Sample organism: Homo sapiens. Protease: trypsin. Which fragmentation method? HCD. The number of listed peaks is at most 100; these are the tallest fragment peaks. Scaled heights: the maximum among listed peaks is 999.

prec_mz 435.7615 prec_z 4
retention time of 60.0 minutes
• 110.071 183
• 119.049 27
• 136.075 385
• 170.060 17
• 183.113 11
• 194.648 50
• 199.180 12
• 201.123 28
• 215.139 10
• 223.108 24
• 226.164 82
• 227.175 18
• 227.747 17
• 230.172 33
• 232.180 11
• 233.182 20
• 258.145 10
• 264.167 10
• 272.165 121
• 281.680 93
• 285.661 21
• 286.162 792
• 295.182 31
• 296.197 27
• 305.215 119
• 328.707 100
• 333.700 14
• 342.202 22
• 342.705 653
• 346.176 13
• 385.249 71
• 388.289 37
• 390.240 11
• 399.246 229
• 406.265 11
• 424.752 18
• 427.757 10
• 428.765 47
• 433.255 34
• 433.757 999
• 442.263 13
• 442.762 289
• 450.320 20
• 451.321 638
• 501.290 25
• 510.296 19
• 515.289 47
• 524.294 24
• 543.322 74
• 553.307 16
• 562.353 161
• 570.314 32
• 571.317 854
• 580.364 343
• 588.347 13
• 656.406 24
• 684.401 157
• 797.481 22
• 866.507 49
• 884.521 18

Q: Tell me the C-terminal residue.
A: Lysine, K.

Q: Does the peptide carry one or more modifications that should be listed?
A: Yes (a TMTpro tag on the N-terminus and a TMTpro tag on K9).

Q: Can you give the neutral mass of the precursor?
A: Subtract 1.00728 from the m/z and multiply the result by 4: 1739.017 Da.

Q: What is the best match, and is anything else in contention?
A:
* [+304.2071]-EHLLSYLEK[+304.2071]: 99%

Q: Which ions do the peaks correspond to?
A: y(1) = 451.321, y(1)^2+ = 226.164, y(2) = 580.364, b(2) = 571.317, b(2)^2+ = 286.162, b(3) = 684.401, b(3)^2+ = 342.705, b(4) = 797.481, b(4)^2+ = 399.246, b(5) = 884.521, b(5)^2+ = 442.762, b(6)^2+ = 524.294, y(2)-H2O = 562.353, y(2)-H2O^2+ = 281.680, b(2)-H2O = 553.307, b(3)-H2O^2+ = 333.700, b(4)-H2O^2+ = 390.240, b(5)-H2O = 866.507, b(5)-H2O^2+ = 433.757, b(6)-H2O^2+ = 515.289, a(1) = 406.265, a(2) = 543.322, a(3) = 656.406, internal-LS-H2O = 183.113, internal-LL-CO = 199.180, internal-LS = 201.123, internal-LL = 227.175, Imm-H = 110.071, Imm-Y = 136.075, whole tag = 305.215

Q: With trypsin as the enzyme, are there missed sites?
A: No missed cleavages.

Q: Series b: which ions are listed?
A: b2, b3, b4, b5 and b6.

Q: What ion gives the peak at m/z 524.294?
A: The m/z 524.294 peak is b(6)^2+, meaning the first 6 residues (EHLLSY), charge 2+.

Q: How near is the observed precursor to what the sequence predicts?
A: Computed m/z 435.7601, giving +3.1 ppm error.